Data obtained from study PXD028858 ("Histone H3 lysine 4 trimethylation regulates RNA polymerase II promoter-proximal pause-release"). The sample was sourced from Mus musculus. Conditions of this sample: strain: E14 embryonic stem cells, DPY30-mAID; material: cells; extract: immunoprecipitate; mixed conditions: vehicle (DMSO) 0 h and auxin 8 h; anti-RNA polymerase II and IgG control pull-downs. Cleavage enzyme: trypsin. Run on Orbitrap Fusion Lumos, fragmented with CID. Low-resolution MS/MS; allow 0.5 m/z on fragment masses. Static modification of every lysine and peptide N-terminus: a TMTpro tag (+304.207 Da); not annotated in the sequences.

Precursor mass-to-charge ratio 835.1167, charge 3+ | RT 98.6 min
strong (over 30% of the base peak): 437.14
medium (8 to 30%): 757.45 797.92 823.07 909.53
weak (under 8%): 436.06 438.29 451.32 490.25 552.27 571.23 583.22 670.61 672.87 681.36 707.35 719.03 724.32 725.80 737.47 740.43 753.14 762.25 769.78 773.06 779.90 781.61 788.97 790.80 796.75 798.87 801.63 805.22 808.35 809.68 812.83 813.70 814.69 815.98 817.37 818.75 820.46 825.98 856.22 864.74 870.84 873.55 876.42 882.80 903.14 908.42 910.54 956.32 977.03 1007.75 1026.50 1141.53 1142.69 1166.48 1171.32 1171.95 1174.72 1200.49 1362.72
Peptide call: ADASLFPPASTPSSLPGLEVSR, probability 90%
Formula: C105[13C]7H180N26[15N]2O36
Precursor mass error: -0.3 ppm
Explained intensity: 24%
Cleavages seen: 5 of 21
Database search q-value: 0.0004
Order not fixed by the main ion series: A1-F6, P7-A9, S10-T11, P12-L15, P16-L18, E19-R22
Fragment matches: y4 490.25, y7 757.45, y16^2 797.92, b6 909.53, b6 iso1 910.54, y10-H2O 1026.50, y11 1141.53, y11 iso1 1142.69, b9 1174.72, b11 1362.72